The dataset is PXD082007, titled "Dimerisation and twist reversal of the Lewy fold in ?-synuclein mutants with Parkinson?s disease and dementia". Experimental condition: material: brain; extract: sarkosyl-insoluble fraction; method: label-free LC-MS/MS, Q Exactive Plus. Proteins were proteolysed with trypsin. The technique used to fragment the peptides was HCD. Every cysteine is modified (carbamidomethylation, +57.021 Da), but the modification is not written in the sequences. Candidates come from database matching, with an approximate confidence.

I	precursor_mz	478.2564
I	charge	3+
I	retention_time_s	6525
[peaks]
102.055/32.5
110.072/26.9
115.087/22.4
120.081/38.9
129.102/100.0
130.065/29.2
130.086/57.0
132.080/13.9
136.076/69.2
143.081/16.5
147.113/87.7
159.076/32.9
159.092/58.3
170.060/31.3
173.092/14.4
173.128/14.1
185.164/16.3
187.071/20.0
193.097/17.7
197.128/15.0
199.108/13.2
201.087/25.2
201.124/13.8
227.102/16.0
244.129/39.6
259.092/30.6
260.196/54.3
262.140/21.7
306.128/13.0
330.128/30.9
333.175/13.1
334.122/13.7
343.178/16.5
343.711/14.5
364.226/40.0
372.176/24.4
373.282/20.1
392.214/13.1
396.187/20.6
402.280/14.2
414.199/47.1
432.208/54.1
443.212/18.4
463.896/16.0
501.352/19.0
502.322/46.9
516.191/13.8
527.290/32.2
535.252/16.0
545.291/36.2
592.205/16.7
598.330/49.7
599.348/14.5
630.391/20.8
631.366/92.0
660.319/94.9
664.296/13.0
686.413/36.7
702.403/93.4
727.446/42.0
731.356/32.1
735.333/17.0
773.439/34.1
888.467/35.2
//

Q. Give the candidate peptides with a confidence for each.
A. KDSTLDAAEEIIK
Estimated probability: 99%

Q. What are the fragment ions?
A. 102.055 imm E, 115.087 AA-CO internal, 129.102 y1-H2O, 130.086 y1-NH3, 143.081 AA internal, 147.113 y1, 159.076 DA-CO internal, 173.092 AE-CO internal, 187.071 DA internal, 201.087 AE internal, 227.102 b2-NH3, 244.129 b2, 259.092 EE internal, 260.196 y2, 330.128 AEE internal, 372.176 EEI internal, 373.282 y3, 414.199 b4-H2O, 432.208 b4, 443.212 AEEI internal, 502.322 y4, 545.291 b5, 631.366 y5, 660.319 b6, 702.403 y6, 731.356 b7, 773.439 y7, 888.467 y8

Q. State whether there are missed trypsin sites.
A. 1: after K1.

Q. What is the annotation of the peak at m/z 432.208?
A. The signal at m/z 432.208 is annotated b4: the first 4 residues (KDST), charge 1+.

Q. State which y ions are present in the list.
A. y1, y2, y3, y4, y5, y6, y7 and y8.

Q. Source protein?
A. Kynurenine--oxoglutarate transaminase 3 (KYAT3, Q6YP21), residues 435 to 447.